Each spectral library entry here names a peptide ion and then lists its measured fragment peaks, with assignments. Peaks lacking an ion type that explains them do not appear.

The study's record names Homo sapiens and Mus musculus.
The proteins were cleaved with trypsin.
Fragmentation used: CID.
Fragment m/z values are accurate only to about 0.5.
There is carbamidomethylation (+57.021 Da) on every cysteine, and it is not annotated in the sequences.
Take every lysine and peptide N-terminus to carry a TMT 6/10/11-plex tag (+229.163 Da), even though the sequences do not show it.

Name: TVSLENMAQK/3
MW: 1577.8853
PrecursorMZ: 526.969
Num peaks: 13
376.18 53 y1
430.13 7 b2
437.11 12 b6^2
489.12 20 a3
502.81 65 b7^2
504.22 60 y2
520.87 100 precursor-H2O^3
538.28 67 b8^2
558.23 6 y3-NH3
575.15 26 y3 or y8^2
602.08 30 b9^2
630.27 10 b4
873.34 17 b6
P(correct): 0.99

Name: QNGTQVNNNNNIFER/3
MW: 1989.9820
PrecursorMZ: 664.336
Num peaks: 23
304.08 7 y2
429.32 39 b6^2
451.06 43 y3
452.17 12 y3 13C
510.80 5 y8^2
529.21 4 b3
543.18 22 b8^2
567.76 16 y9^2
600.05 19 b9^2
617.25 9 y10^2
657.62 20 b10^2
658.55 28 precursor-H2O^3
678.31 8 y5
758.28 29 b5
759.40 8 b5 13C
762.32 34 b12-H2O^2 or b12-NH3^2
770.97 100 b12^2
792.31 15 y6
857.30 19 b6
906.39 13 y7
1020.31 9 y8
1021.27 5 y8 13C
1134.30 20 y9
P(correct): 0.99

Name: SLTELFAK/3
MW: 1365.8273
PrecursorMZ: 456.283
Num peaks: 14
297.77 22 y3^2
354.30 4 y4^2
376.19 41 y1
377.28 5 y1 13C
387.23 31 b5^2
429.17 2 y2-H2O
447.22 85 y2
448.32 9 y2 13C
450.17 3 precursor-H2O^3
460.86 42 b6^2
496.30 100 b7^2
594.31 25 y3
595.29 5 y3 13C
660.26 28 b4
P(correct): 0.99